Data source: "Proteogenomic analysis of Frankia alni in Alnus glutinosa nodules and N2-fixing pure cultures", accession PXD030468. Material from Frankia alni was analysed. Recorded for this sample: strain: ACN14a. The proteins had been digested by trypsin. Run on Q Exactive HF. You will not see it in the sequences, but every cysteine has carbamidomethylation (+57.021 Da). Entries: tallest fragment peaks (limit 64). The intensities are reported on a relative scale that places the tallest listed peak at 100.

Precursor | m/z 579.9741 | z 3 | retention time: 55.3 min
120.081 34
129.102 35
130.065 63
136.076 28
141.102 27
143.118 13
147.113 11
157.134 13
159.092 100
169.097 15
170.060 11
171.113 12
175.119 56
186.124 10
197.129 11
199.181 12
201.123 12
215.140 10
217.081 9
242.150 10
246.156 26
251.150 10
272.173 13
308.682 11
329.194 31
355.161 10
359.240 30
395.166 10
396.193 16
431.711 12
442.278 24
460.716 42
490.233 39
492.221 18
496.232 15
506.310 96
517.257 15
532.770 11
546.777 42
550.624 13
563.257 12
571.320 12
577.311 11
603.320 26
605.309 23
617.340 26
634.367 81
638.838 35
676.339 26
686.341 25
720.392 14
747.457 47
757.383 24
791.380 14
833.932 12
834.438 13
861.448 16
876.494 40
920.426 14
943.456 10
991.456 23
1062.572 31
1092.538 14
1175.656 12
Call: APEQHLWELQFIAR [99%]
Modified residues: none; Molecular formula: C81H120N22O21; Calculated monoisotopic mass: 1736.8998 Da; Error: +0.4 ppm; Intensity explained: 53%; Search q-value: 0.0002; Source protein: Carnitine O-acetyltransferase (FRAAL1805, Q0RPS4); Protein positions: 502-515; Measured neutral mass: 1736.900 Da; Stretches of unproven order: E3-H5
Peak labels: W immonium 159.092; y4 506.310; y5 634.367; y1 175.119; y6 747.457; y7 876.494; F immonium 120.081; y8 1062.572; y3 359.240; a2 141.102; y2 246.156; b6 676.339; y5-NH3 617.340; b8 991.456; PEQH internal 492.221; b8²⁺ 496.232; b2 169.097; PEQHLW internal 791.380; y13²⁺ 13C 834.438; b5 563.257; b7²⁺ 431.711; y9 1175.656; y13²⁺ 833.932; EQH internal 395.166; PEQ internal 355.161; HL internal 251.150; LQ internal 242.150